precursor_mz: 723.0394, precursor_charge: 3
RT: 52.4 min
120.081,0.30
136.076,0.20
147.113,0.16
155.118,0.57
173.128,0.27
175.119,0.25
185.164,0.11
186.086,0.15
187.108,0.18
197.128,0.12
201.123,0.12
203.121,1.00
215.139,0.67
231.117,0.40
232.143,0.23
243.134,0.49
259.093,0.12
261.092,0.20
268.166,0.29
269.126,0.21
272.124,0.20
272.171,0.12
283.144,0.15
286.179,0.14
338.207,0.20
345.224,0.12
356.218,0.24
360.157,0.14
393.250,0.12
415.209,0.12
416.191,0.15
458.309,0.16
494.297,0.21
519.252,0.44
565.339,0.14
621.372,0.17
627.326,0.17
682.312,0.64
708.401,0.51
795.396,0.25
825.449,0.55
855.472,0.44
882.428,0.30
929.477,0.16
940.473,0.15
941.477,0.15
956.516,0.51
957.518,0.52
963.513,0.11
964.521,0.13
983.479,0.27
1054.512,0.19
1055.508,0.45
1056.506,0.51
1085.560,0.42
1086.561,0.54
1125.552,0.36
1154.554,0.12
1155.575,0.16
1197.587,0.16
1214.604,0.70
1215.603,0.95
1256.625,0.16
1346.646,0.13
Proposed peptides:
* VSVVEPGNFIAATSLYGGTER - confident, 99%
Modifications: none
Chemical formula: C96H151N25O32
Mass error: +0.3 ppm
Protein match: D-beta-hydroxybutyrate dehydrogenase, mitochondrial (BDH1, Q02337)
Protein positions: 233-253
Species: Bos taurus
Peak assignments:
120.081	imm(F)
136.076	imm(Y)
175.119	y1
187.108	b2
268.166	b3-18
269.126	internal PGN
286.179	b3
416.191	internal PGNF
519.252	y5
682.312	y6
795.396	y7
882.428	y8
929.477	b9
941.477	y18(2+)
983.479	y9
1054.512	y10
1125.552	y11

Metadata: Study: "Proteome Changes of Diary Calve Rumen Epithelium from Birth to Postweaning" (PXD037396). The sample analysed here came from Bos taurus. Recorded for this sample: strain: Holstein; material: rumen epithelium. The protease here was trypsin. The measurements used Q Exactive HF as the mass spectrometer and HCD for fragmentation.